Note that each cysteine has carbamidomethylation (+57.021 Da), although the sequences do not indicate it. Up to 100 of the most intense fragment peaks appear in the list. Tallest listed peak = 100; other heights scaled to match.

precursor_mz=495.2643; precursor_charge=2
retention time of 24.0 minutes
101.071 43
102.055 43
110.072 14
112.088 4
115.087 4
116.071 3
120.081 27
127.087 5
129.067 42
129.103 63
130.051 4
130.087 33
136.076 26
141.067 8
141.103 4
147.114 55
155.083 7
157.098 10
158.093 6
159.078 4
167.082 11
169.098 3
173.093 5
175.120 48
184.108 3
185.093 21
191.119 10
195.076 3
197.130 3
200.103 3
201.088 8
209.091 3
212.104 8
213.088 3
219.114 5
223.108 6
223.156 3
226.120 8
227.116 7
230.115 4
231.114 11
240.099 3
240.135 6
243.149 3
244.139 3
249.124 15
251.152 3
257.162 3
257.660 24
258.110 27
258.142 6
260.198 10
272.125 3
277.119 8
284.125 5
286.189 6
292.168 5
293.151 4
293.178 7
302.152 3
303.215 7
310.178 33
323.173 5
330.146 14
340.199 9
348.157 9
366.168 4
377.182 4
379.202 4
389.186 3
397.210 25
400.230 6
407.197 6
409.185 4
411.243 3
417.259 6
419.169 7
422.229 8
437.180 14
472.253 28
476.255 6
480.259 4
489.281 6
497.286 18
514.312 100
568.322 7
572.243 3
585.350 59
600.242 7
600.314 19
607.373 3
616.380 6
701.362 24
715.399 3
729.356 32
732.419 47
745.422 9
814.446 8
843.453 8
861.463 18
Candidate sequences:
* GAEFAPNKR: 99%
Calculated monoisotopic mass: 988.5090 Da; Precursor mass error: +5.1 ppm; Intensity explained: 51%; Bond coverage: 7 of 8; Protein match: Non-POU domain-containing octamer-binding protein (NONO, Q15233); Location: 460-468; Taxon: Homo sapiens; Stretches of unproven order: G1-A2
Interpreted peaks:
m/z 514.312: y(4)
m/z 585.350: y(5)
m/z 175.120: y(1)
m/z 732.419: y(6)
m/z 102.055: E immonium
m/z 101.071: a(2)
m/z 129.067: b(2)
m/z 120.081: F immonium
m/z 258.110: b(3)
m/z 257.660: y(4)^2+
m/z 497.286: y(4)-NH3
m/z 861.463: y(7)
m/z 249.124: int EF-CO
m/z 330.146: int AEF-H2O
m/z 191.119: int FA-CO
m/z 340.199: int PNK
m/z 348.157: int AEF
m/z 422.229: y(7)-H2O^2+
m/z 843.453: y(7)-H2O
m/z 212.104: int PN
m/z 277.119: int EF
m/z 201.088: int AE
m/z 568.322: y(5)-NH3
m/z 303.215: y(2)
m/z 293.178: y(5)^2+
m/z 417.259: y(3)
m/z 158.093: y(1)-NH3
m/z 286.189: y(2)-NH3
m/z 400.230: y(3)-NH3
m/z 219.114: int FA
m/z 173.093: int AE-CO
m/z 230.115: a(3)
m/z 112.088: R-NH3 immonium
m/z 141.103: int AP-CO
m/z 715.399: y(6)-NH3
m/z 184.108: int PN-CO
m/z 240.099: b(3)-H2O
m/z 169.098: int AP

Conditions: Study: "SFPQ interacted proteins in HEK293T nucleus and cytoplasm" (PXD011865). Organism(s): Homo sapiens. The study examines how the splicing factor SFPQ supports EMCV replication, including its relocation to the cytoplasm and interaction with ribosomal proteins. Endogenous SFPQ was immunoprecipitated from nuclear and cytoplasmic fractions of HEK293T cells, and interacting proteins were identified by mass spectrometry. Sample conditions: strain: HEK293T; material: cytoplasmic fraction; extract: anti-SFPQ immunoprecipitation. Enzymatic digestion was performed using trypsin. Data were collected with HCD fragmentation on LTQ Orbitrap Elite.